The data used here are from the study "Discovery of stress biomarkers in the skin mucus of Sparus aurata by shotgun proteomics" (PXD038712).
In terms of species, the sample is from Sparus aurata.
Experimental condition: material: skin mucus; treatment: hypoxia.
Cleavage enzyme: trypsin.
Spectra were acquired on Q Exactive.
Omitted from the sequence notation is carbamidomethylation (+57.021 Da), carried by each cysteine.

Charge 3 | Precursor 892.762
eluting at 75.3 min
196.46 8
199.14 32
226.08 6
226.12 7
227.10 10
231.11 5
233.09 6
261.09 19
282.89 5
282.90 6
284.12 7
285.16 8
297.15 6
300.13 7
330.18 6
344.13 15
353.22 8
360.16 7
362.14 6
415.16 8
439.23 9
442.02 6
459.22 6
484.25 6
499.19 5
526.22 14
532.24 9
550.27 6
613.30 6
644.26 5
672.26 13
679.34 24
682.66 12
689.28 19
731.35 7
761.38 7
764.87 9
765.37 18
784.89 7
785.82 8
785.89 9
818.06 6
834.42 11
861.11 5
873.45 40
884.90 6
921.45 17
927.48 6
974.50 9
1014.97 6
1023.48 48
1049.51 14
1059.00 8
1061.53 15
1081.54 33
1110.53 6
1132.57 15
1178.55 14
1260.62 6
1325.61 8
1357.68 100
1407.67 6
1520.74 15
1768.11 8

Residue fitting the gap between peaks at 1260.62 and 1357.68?
The gap equals 97.06 and corresponds to proline (P), which has a residue mass of 97.05.

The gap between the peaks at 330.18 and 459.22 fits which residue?
Spacing 129.04 -> glutamate (E), residue mass 129.04.

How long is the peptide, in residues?
The peptide has 25 residues.

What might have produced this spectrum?
- VVMETAPEGNQYPGAASTPSHLTYR (0.99)

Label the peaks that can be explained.
b_2 = 199.14, internal-PGA = 226.12, internal-PE = 227.10, internal-VM = 231.11, internal-ME-CO = 233.09, internal-ME = 261.09, internal-PEG = 284.12, internal-PGAA = 297.15, internal-GNQ = 300.13, b_3 = 330.18, internal-MET-H2O = 344.13, internal-VME = 360.16, internal-MET = 362.14, y_3 = 439.23, b_4 = 459.22, internal-PEGNQ = 526.22, b_6-H2O = 613.30, y_13 2+ = 679.34, internal-PEGNQY = 689.28, y_7 = 873.45, y_8 = 974.50, y_19-NH3 2+ = 1014.97, y_19 2+ = 1023.48, y_20 2+ = 1059.00, y_9 = 1061.53, y_10 = 1132.57, y_12 = 1260.62, y_13 = 1357.68, y_14 = 1520.74

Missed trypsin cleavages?
None were missed.